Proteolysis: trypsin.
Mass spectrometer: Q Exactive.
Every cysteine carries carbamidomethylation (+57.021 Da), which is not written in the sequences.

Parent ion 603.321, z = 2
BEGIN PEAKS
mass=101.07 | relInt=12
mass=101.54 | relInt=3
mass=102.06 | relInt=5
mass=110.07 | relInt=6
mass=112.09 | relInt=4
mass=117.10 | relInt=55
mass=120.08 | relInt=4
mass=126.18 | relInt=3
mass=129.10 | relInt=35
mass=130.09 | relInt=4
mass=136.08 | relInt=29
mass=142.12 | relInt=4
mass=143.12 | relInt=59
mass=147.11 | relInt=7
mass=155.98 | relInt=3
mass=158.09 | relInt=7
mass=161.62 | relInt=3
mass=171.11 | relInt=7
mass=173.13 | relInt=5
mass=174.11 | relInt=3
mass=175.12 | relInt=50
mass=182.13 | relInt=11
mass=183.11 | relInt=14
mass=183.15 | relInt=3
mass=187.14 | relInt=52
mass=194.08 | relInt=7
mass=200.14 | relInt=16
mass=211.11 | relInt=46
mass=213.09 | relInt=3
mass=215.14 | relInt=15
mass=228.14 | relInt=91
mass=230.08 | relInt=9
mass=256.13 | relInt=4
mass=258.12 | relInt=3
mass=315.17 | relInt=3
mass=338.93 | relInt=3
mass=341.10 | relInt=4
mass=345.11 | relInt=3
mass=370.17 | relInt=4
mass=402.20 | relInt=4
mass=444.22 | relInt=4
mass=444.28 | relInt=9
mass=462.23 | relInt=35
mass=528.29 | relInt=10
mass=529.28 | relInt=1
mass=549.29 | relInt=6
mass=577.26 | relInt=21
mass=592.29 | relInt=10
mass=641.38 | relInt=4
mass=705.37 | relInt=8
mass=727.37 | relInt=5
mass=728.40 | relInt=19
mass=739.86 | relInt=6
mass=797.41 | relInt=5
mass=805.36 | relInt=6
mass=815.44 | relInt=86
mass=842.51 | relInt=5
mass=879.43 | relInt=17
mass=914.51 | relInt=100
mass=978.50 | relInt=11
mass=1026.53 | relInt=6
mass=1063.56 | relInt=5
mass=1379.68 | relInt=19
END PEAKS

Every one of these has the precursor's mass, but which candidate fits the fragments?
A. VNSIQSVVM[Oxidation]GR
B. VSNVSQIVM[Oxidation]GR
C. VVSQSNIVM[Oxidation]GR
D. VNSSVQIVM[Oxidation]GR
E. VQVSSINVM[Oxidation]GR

E
The counts of b and y ions that match are 2 for A, 2 for B, 3 for C, 2 for D and 7 for E.

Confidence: very strong
Peaks accounted for:
101.07	immonium Q
112.09	immonium R-NH3
158.09	y1-NH3+
175.12	y1+
200.14	a2+
211.11	b2-NH3+
228.14	b2+
402.20	int(QVSS)
528.29	y5-CH4SO+
592.29	y5+
705.37	y6+
728.40	b7+
815.44	y8-CH4SO+
879.43	y8+
914.51	y9-CH4SO+
978.50	y9+